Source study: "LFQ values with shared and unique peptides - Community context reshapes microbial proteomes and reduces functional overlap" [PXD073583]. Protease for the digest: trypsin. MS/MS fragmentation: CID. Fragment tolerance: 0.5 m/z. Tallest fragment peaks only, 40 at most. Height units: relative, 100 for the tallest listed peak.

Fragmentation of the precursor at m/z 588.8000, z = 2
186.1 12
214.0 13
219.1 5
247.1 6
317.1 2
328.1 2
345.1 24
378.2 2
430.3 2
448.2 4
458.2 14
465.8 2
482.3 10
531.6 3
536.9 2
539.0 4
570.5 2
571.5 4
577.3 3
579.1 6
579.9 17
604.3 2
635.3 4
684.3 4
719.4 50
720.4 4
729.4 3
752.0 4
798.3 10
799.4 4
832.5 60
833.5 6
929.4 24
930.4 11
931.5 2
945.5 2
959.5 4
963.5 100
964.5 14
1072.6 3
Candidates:
#1 NVMIN[Deamidated]GVTEAK, confident, 98%
Chemical formula: C49H85N13O18S | Matched intensity: 76% | Bonds covered: 6 of 10 | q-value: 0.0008 | Protein match: Glucose-1-phosphate adenylyltransferase (glgC, A0A1M5XXM6) | Precursor neutral mass: 1175.585 Da
Assignments: {"186.1": "a2", "214.0": "b2", "317.1": "a3", "328.1": "b3-NH3", "345.1": "b3", "448.2": "y4", "458.2": "b4", "482.3": "y9²⁺", "579.9": "precursor-H2O²⁺", "604.3": "y6", "719.4": "y7", "720.4": "y7 M+1", "729.4": "b7", "832.5": "y8", "833.5": "y8 M+1", "945.5": "y9-H2O", "959.5": "b9", "963.5": "y9", "964.5": "y9 M+1"}